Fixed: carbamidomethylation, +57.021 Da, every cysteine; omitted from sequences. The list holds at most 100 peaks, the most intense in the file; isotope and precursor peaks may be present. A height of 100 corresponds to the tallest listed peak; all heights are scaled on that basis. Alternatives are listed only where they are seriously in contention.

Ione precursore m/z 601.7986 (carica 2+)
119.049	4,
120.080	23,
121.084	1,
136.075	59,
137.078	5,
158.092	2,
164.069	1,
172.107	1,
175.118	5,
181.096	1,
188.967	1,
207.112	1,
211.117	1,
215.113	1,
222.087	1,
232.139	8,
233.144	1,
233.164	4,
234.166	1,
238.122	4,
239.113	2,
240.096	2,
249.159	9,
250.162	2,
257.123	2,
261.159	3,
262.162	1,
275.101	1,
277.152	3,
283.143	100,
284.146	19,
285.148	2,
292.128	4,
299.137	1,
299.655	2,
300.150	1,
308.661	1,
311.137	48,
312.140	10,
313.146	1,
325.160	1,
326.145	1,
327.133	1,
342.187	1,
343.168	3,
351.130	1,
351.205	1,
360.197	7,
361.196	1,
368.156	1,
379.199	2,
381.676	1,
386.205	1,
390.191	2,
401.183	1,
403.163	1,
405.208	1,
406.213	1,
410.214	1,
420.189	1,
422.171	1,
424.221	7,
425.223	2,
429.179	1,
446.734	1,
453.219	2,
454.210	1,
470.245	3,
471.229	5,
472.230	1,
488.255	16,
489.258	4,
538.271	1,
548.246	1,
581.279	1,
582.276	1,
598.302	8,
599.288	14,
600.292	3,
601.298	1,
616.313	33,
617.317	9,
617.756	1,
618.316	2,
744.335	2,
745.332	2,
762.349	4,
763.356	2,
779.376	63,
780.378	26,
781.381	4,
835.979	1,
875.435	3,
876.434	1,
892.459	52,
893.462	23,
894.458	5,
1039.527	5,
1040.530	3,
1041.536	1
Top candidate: YFLYQQQGR [secure, 99%]
Modified residues: none
Elemental formula: C56H79N15O15
Calculated mass: 1201.5880 Da
Mass error: -4.5 ppm
Explained intensity: 93%
Protein's organism: Homo sapiens
Assigned peaks: a(2) 283.14 | y(6) 779.38 | Y immonium 136.08 | y(7) 892.46 | b(2) 311.14 | y(5) 616.31 | y(6) isotope 780.38 | y(7) isotope 893.46 | F immonium 120.08 | a(2) isotope 284.15 | y(4) 488.26 | y(5)-NH3 599.29 | b(2) isotope 312.14 | y(5) isotope 617.32 | int LY-CO 249.16 | y(2) 232.14 | y(3) 360.20 | b(3) 424.22 | y(8) 1039.53 | y(7) 2nd isotope 894.46 | Y immonium isotope 137.08 | y(1) 175.12 | y(4)-NH3 471.23 | int FL-CO 233.16 | y(6) 2nd isotope 781.38 | int YQ 292.13 | y(6)-NH3 762.35 | y(4) isotope 489.26 | y(7)-NH3 875.44 | y(4)-H2O 470.25 | y(8) isotope 1040.53 | y(5)-NH3 isotope 600.29 | int LY 277.15 | y(3)-NH3 343.17 | int FL 261.16 | y(6)^2 390.19 | y(6)-NH3 isotope 763.36 | b(3) isotope 425.22 | y(1)-NH3 158.09 | int QQ 257.12 | int LY-CO isotope 250.16 | a(2) 2nd isotope 285.15 | y(5) 2nd isotope 618.32 | y(7)-NH3 isotope 876.43 | F immonium isotope 121.08 | y(6)-NH3^2 381.68 | int LYQ 405.21 | y(2) isotope 233.14 | y(2)-NH3 215.11 | y(4)-NH3 isotope 472.23 | y(3)-H2O 342.19 | y(8) 2nd isotope 1041.54 | y(7)^2 446.73 | y(5)-NH3 2nd isotope 601.30 | y(5)^2 308.66 | int LYQ isotope 406.21 | y(5)-NH3^2 300.15 | int YQQQ 548.25 | int YQQ 420.19 | b(2) 2nd isotope 313.15 | int FL-CO isotope 234.17 | int FL isotope 262.16

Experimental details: This sample is of Homo sapiens origin. Dissociation method: HCD.